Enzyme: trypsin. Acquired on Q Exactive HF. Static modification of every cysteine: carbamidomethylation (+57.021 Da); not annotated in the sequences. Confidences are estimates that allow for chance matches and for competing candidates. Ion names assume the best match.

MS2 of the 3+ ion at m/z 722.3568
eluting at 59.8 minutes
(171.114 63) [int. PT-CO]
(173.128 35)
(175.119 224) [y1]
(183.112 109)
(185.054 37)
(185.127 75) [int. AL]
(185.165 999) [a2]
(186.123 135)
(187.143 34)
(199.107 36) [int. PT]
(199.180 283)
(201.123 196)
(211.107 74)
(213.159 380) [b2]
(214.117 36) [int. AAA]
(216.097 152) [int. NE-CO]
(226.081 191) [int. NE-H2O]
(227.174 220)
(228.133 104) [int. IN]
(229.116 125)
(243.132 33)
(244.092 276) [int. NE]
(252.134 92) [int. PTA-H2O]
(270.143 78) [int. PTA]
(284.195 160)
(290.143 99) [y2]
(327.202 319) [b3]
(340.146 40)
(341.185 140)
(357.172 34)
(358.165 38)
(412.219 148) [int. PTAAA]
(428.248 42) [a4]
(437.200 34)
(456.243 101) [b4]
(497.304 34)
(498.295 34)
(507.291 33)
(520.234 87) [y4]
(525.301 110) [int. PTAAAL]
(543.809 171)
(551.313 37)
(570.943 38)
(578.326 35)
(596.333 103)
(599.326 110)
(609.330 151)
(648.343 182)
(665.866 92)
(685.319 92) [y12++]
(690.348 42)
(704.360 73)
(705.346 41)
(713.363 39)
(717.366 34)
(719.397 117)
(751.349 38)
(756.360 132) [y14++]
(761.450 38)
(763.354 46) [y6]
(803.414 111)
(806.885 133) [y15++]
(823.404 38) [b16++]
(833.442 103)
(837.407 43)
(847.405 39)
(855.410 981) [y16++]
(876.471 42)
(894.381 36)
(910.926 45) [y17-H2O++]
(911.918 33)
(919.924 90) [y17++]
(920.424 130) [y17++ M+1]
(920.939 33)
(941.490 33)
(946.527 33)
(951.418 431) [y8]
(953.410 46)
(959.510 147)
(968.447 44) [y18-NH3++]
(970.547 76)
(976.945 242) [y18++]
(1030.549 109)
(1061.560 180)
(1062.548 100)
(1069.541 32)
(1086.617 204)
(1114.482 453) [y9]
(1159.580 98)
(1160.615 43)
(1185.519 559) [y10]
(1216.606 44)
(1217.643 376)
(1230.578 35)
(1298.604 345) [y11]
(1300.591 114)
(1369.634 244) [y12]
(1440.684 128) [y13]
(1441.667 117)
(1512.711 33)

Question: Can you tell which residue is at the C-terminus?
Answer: Arginine, R.

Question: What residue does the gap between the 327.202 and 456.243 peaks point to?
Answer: The observed gap, 129.041, agrees with the residue mass of glutamate (E), 129.043.

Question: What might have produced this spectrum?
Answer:
1) VINEPTAAALAYGMDKTEDR	0.99
Another precursor seems to contribute: IIGVDINPAKFEK (2+, m/z 722.42): 227.174 (b2) | 284.195 (b3) | 498.295 (b5) | 946.527 (y8) | 1061.560 (y9) | 1217.643 (y11)